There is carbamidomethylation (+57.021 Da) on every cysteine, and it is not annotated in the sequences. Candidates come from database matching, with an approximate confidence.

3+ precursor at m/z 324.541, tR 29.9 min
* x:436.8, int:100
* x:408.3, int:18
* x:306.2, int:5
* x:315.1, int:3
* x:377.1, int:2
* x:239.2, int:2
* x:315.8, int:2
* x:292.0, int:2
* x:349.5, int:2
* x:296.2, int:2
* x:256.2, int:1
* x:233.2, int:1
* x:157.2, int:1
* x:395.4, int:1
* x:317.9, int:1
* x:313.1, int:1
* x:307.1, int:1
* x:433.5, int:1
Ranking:
1) VGGR[+10.0083]LPGGIK[+8.0142] (prob. 60%)
2) something unlisted (prob. 40%)
Identified fragments: 408.3 (y8^2), 436.8 (y9^2)

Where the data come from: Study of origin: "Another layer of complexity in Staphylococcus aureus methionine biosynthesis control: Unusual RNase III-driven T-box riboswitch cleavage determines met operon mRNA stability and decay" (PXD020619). Material from Staphylococcus aureus subsp. aureus str. Newman was analysed. Enzymatic digestion was performed using trypsin. Fragmentation by CID. Expect fragment mass errors of up to 0.5 m/z.